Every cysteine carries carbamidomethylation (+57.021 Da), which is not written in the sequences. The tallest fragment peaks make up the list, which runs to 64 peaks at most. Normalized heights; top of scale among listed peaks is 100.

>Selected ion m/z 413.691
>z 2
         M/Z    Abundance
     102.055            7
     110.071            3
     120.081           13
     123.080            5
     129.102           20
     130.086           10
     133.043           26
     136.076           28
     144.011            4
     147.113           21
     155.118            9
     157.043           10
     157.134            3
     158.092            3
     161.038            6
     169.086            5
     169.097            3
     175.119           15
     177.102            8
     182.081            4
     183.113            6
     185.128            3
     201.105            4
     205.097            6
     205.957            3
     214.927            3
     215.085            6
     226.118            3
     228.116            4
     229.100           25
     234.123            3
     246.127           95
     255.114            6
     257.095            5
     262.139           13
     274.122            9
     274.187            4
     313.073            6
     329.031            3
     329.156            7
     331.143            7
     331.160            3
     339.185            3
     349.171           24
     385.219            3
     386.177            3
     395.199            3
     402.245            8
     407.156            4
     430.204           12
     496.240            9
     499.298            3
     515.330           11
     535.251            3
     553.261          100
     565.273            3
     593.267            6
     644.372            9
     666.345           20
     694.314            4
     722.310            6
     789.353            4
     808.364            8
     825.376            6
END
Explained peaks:
147.113 → y1 +K
262.139 → y2 +D
349.171 → y3 +S
496.240 → y4 +F
553.261 → y5 +G
666.345 → y6 +L
274.122 → b2 +CL
331.143 → b3 +G
129.102 → y1-H2O
130.086 → y1-NH3
331.160 → y3-H2O
535.251 → y5-H2O
133.043 → a1
246.127 → a2
177.102 → int GF-CO
205.097 → int GF
407.156 → int GFSD
120.081 → imm(F)
Likeliest peptide: CLGFSDK
Reliability: firm, 99%
Modifications: only the fixed ones; Elemental formula: C35H55N9O12S; Monoisotopic mass: 825.3691 Da; Share of listed intensity explained: 58%; Bonds covered: 6 of 6; From protein: Multifunctional protein CAD (CAD, P27708); Residues: 868-874; Observed mass: 825.367 Da; Order not fixed by the main ion series: none

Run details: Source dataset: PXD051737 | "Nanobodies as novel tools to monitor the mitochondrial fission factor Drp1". Origin (species): Homo sapiens. Proteins were cut into peptides with trypsin. Spectra from Q Exactive HF. Where isotope peaks gave a fragment's charge, it was converted to its singly charged m/z.